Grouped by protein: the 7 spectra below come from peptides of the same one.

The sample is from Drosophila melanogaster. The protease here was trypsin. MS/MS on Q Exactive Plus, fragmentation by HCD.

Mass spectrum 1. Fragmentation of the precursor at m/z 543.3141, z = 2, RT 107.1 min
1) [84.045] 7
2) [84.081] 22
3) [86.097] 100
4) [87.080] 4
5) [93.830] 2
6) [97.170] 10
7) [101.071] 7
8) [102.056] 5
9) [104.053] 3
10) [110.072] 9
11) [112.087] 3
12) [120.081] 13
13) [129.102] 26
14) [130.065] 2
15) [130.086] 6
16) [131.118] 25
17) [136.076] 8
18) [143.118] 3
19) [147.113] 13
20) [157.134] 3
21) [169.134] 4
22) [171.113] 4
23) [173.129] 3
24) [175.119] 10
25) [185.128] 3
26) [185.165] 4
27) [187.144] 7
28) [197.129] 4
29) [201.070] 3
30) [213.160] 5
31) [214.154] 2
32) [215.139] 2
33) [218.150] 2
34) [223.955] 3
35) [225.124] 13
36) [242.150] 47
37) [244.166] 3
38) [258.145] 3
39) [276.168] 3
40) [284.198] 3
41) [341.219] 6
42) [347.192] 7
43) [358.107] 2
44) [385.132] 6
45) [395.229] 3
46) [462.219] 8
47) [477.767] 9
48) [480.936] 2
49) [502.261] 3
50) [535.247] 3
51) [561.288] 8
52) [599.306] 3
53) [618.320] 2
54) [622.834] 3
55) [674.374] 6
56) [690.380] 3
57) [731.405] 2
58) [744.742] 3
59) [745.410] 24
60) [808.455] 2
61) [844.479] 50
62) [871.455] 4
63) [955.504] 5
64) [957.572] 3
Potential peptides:
1. LQVALVDAEK - 0.99
Annotated peaks:
84.045 → Imm-E-H2O
84.081 → Imm-K-NH3
86.097 → Imm-L/I
101.071 → Imm-Q
102.056 → Imm-E
129.102 → y1-H2O+
130.086 → y1-NH3+
143.118 → int VA-CO
147.113 → y1+
157.134 → int AL-CO
171.113 → int VA
185.128 → int AL
185.165 → int LV-CO
213.160 → int LV
214.154 → a2+
225.124 → b2-NH3+
242.150 → b2+
258.145 → y2-H2O+
284.198 → int VAL
341.219 → b3+
347.192 → y3+
395.229 → b4-NH3+
462.219 → y4+
477.767 → y9-H2O++
561.288 → y5+
674.374 → y6+
745.410 → y7+
844.479 → y8+
955.504 → y9-NH3+

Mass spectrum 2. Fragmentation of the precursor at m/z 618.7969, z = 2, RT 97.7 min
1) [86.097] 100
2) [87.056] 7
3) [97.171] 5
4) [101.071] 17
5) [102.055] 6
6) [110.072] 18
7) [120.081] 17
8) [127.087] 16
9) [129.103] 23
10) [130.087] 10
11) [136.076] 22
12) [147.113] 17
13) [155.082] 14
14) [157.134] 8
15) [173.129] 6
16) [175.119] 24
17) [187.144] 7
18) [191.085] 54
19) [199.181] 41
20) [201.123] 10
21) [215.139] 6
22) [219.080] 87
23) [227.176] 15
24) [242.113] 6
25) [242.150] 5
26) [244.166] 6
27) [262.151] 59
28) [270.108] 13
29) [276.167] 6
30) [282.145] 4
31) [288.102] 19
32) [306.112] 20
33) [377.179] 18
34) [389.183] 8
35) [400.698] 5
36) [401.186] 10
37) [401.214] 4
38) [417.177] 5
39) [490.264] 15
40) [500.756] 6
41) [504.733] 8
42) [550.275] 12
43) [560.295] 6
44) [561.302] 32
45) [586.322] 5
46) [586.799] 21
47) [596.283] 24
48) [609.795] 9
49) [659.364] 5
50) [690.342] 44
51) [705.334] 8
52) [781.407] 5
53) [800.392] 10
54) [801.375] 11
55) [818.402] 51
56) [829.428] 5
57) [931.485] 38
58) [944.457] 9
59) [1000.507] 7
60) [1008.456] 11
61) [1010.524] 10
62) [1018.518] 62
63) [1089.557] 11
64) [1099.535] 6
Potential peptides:
1. M[Oxidation]ASLQEALDSR - 0.99
Annotated peaks:
86.097 → Imm-L/I
101.071 → Imm-Q
102.055 → Imm-E
155.082 → b2-CH4SO+
173.129 → int SL-CO
175.119 → y1+
191.085 → a2+
201.123 → int SL
219.080 → b2+
242.113 → b3-CH4SO+
242.150 → int LQ
262.151 → y2+
288.102 → b3-H2O+
306.112 → b3+
377.179 → y3+
400.698 → y7-H2O++
401.186 → b4-H2O+
490.264 → y4+
500.756 → y9-H2O++
561.302 → y5+
586.799 → prec-CH4SO++
609.795 → prec-H2O++
690.342 → y6+
800.392 → y7-H2O+
801.375 → y7-NH3+
818.402 → y7+
931.485 → y8+
1000.507 → y9-H2O+
1018.518 → y9+
1089.557 → y10+

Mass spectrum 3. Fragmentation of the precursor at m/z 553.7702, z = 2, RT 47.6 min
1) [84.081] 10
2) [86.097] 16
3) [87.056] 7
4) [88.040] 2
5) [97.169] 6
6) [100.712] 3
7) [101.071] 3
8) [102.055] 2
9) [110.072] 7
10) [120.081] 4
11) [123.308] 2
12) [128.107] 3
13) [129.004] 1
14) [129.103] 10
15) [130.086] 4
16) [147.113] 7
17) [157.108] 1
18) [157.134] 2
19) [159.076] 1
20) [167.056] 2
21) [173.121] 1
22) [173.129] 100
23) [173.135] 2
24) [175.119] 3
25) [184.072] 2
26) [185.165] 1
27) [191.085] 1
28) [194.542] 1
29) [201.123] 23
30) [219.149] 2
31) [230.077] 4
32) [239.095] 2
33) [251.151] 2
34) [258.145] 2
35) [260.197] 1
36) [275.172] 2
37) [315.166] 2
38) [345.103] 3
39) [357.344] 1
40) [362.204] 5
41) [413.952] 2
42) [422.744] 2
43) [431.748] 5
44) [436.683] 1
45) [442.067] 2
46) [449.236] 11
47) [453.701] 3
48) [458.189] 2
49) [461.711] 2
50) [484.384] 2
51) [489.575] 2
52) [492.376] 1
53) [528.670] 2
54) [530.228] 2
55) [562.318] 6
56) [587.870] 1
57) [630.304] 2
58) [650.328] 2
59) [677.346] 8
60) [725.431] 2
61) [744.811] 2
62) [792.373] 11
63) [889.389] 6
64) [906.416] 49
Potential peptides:
1. SINDDISSQK - 0.99
Annotated peaks:
84.081 → Imm-K-NH3
86.097 → Imm-L/I
87.056 → Imm-N
88.040 → Imm-D
101.071 → Imm-Q
129.103 → y1-H2O+
130.086 → y1-NH3+
147.113 → y1+
173.129 → a2+
201.123 → b2+
230.077 → int ND
258.145 → y2-NH3+
275.172 → y2+
315.166 → b3+
345.103 → int NDD
362.204 → y3+
449.236 → y4+
458.189 → int INDD
562.318 → y5+
677.346 → y6+
792.373 → y7+
889.389 → y8-NH3+
906.416 → y8+

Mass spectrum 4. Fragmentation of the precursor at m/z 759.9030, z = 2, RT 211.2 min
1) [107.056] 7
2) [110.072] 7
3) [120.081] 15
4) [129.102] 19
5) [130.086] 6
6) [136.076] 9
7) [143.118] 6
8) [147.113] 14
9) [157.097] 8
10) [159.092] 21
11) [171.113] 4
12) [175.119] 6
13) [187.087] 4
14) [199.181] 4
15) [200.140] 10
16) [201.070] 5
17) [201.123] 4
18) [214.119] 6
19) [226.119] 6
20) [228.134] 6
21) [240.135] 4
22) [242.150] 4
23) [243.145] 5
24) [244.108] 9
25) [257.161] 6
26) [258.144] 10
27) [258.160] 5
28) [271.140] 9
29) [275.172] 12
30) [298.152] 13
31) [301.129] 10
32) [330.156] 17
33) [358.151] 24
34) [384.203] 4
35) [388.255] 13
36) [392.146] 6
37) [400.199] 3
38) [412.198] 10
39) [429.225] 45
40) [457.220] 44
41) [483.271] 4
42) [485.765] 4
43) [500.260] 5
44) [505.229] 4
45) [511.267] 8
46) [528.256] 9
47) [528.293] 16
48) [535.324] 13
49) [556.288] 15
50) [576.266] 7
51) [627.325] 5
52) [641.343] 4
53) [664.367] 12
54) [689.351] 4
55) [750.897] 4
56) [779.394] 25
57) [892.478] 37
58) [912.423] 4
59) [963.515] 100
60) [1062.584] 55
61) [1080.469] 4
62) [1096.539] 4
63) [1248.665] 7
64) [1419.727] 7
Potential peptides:
1. VGGGWVALDEFLQK - 0.99
Annotated peaks:
120.081 → Imm-F
129.102 → a2+
130.086 → y1-NH3+
143.118 → int VA-CO
147.113 → y1+
157.097 → b2+
159.092 → Imm-W
171.113 → int VA
214.119 → b3+
242.150 → int LQ
243.145 → a4+
244.108 → int GW
257.161 → y2-H2O+
258.144 → y2-NH3+
271.140 → b4+
275.172 → y2+
301.129 → int GGW
358.151 → int GGGW
388.255 → y3+
392.146 → int DEF
400.199 → int GGWV
429.225 → a5+
457.220 → b5+
505.229 → int LDEF
528.293 → a6+
535.324 → y4+
556.288 → b6+
627.325 → b7+
664.367 → y5+
750.897 → prec-H2O++
779.394 → y6+
892.478 → y7+
963.515 → y8+
1062.584 → y9+
1248.665 → y10+
1419.727 → y13+

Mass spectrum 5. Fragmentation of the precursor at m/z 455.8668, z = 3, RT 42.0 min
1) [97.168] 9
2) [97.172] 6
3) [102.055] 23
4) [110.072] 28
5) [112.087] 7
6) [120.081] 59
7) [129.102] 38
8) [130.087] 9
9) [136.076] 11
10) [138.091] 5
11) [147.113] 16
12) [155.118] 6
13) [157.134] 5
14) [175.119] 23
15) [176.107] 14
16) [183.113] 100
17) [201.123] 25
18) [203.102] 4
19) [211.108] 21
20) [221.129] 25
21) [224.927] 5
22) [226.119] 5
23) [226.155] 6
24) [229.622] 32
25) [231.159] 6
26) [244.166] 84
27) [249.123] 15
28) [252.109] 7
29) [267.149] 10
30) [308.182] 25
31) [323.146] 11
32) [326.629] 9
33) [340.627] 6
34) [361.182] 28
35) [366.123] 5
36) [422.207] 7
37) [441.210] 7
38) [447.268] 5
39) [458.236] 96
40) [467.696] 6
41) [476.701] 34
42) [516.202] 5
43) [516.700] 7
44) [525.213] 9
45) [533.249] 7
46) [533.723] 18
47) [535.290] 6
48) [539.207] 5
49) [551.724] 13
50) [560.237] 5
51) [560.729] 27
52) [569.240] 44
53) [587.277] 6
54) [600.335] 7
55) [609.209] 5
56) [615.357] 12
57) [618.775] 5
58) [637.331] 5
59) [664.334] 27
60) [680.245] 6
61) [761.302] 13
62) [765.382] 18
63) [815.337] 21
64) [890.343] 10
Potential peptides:
1. EVANHC[Nethylmaleimide]EPGER - 0.99
Annotated peaks:
102.055 → a1+
110.072 → Imm-H
112.087 → Imm-R-NH3
175.119 → y1+
201.123 → a2+
211.108 → b2-H2O+
229.622 → y4++
252.109 → int NH
323.146 → int ANH
361.182 → y3+
366.123 → int HC[Nethylmaleimide]
441.210 → y4-NH3+
458.236 → y4+
467.696 → y7-H2O++
476.701 → y7++
525.213 → y8-NH3++
533.249 → b5-H2O+
533.723 → y8++
560.237 → y9-H2O++
560.729 → y9-NH3++
569.240 → y9++
587.277 → y5+
609.209 → int NHC[Nethylmaleimide]E
618.775 → y10++
761.302 → b6-H2O+
815.337 → y6+
890.343 → b7-H2O+

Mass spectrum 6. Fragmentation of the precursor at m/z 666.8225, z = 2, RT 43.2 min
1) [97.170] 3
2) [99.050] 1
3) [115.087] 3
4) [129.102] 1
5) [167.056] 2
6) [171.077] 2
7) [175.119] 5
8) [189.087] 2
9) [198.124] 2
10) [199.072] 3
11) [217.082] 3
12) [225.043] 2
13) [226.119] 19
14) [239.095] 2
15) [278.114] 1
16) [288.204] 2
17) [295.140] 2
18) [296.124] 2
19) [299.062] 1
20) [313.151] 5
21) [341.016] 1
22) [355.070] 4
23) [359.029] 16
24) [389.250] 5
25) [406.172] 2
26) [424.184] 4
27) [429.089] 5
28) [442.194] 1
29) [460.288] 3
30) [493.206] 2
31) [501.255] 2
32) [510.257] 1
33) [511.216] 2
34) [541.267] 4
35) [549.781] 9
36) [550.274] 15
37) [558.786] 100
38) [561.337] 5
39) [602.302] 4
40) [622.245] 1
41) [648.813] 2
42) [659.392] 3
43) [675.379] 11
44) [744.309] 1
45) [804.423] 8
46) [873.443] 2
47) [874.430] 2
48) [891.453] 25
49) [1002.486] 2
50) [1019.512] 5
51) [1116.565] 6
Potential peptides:
1. ESPQSENTATLR - 0.99
Annotated peaks:
175.119 → y1+
189.087 → a2+
198.124 → int PQ-CO
199.072 → b2-H2O+
217.082 → b2+
226.119 → int PQ
288.204 → y2+
295.140 → int SPQ-H2O
296.124 → b3-H2O+
313.151 → int SPQ
389.250 → y3+
424.184 → b4-H2O+
442.194 → b4+
460.288 → y4+
501.255 → y9-H2O++
510.257 → y9++
511.216 → b5-H2O+
549.781 → y10-H2O++
550.274 → y10-NH3++
558.786 → y10++
561.337 → y5+
602.302 → y11++
675.379 → y6+
804.423 → y7+
873.443 → y8-H2O+
874.430 → y8-NH3+
891.453 → y8+
1002.486 → y9-NH3+
1019.512 → y9+
1116.565 → y10+

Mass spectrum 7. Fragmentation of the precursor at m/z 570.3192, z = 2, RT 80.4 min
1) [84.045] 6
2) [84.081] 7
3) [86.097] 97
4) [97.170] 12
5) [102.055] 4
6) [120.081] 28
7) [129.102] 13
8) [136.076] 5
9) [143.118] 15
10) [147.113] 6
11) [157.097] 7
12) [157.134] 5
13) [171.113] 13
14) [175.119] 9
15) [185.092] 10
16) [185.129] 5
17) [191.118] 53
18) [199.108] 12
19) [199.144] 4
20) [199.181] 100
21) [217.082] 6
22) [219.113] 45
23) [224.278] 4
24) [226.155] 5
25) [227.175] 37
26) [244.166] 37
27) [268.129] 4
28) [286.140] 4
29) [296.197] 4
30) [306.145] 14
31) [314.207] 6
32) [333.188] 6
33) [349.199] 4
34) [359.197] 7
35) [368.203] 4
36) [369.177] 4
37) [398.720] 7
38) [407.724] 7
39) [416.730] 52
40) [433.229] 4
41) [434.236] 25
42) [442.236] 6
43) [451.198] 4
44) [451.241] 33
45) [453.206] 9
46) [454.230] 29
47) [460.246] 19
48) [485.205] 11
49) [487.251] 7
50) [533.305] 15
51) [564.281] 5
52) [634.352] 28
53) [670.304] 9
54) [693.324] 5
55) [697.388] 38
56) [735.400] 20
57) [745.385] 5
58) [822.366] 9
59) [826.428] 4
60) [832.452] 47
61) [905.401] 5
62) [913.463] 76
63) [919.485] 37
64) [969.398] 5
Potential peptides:
1. IISEPIAGDPK - 0.99
Annotated peaks:
84.045 → Imm-E-H2O
84.081 → Imm-K-NH3
86.097 → Imm-L/I
102.055 → Imm-E
129.102 → y1-H2O+
147.113 → y1+
199.181 → a2+
226.155 → y2-H2O+
227.175 → b2+
244.166 → y2+
296.197 → b3-H2O+
314.207 → b3+
349.199 → y7++
454.230 → int PIAGD
487.251 → y5+
697.388 → y7+
826.428 → y8+
913.463 → y9+

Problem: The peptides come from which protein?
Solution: Short stop, isoform H (shot, A1Z9J3).